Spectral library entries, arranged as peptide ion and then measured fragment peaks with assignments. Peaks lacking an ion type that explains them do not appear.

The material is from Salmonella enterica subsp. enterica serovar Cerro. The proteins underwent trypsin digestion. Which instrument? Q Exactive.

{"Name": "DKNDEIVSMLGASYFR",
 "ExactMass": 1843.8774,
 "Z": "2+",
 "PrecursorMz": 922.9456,
 "ms2": [[136.075, 20, "immonium Y"], [171.113, 8, "int. LG"], [175.119, 33, "y1"], [185.164, 9, "int. IV-CO"], [213.159, 7, "int. IV"], [226.118, 26, "b2-H2O"], [230.077, 11, "int. ND"], [244.129, 21, "b2"], [341.144, 10, "b3-NH3"], [358.170, 14, "b3"], [359.119, 19, "int. NDE"], [456.171, 14, "b4-NH3"], [472.201, 10, "int. NDEI"], [473.199, 22, "b4"], [485.248, 8, "y3"], [572.280, 13, "y4"], [585.213, 9, "b5-NH3"], [602.242, 15, "b5"], [687.325, 10, "a6"], [700.340, 45, "y6"], [715.321, 13, "b6"], [813.424, 26, "y7"], [914.436, 13, "precursor-NH3++"], [944.459, 24, "y8"], [1031.496, 98, "y9"], [1130.565, 100, "y10"], [1243.646, 41, "y11"], [1354.686, 10, "y12-H2O"], [1372.691, 24, "y12"], [1487.720, 27, "y13"], [1601.760, 32, "y14"]]}
Estimated probability: 99%

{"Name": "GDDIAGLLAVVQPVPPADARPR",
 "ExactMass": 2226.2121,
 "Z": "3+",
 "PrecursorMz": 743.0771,
 "ms2": [[171.113, 8, "int. GL"], [173.056, 21, "b2"], [175.119, 20, "y1"], [185.129, 16, "int. IA"], [197.128, 7, "int. PV"], [228.134, 24, "int. VQ"], [242.150, 19, "int. IAG"], [270.180, 15, "int. AVV"], [272.170, 15, "y2"], [284.195, 25, "int. GLL"], [288.082, 88, "b3"], [355.161, 18, "int. PADA"], [355.234, 20, "int. IAGL"], [373.172, 27, "a4"], [381.177, 15, "int. PPAD"], [401.166, 18, "b4"], [440.242, 53, "y8++"], [444.208, 15, "a5"], [472.204, 8, "b5"], [499.309, 84, "y4"], [538.306, 8, "y10++"], [593.822, 19, "y11-NH3++"], [594.323, 20, "y11-NH3++ isotope"], [602.329, 14, "y11++"], [642.316, 8, "b7"], [651.866, 8, "y12++"], [701.399, 22, "y13++"], [736.920, 45, "y14++"], [737.422, 56, "y14++ isotope"], [793.463, 46, "y15++"], [850.006, 18, "y16++"], [861.467, 7, "y8-H2O"], [862.452, 15, "y8-NH3"], [878.518, 79, "y17++"], [914.034, 100, "y18++"], [1057.587, 8, "y10-H2O"], [1058.578, 19, "y10-NH3"], [1075.599, 49, "y10"]]}
Estimated probability: 99%

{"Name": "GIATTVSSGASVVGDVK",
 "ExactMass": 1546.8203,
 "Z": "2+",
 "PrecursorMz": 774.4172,
 "ms2": [[129.102, 19, "y1-H2O"], [130.087, 12, "y1-NH3"], [143.118, 31, "a2"], [147.113, 17, "y1"], [155.082, 12, "int. AT-H2O"], [171.113, 32, "b2"], [173.092, 12, "int. AT"], [187.107, 4, "int. VS"], [215.103, 4, "int. DV"], [242.149, 21, "b3"], [246.181, 22, "y2"], [325.187, 12, "b4-H2O"], [343.196, 11, "b4"], [361.209, 4, "y3"], [371.192, 6, "int. VVGD"], [418.228, 34, "y4"], [426.233, 12, "b5-H2O"], [517.298, 31, "y5"], [525.303, 6, "b6-H2O"], [616.370, 5, "y6"], [703.397, 17, "y7"], [831.458, 24, "y9"], [918.483, 32, "y10"], [1005.519, 100, "y11"], [1104.591, 32, "y12"], [1205.640, 24, "y13"], [1306.671, 4, "y14"], [1307.672, 6, "y14 isotope"]]}
Estimated probability: 99%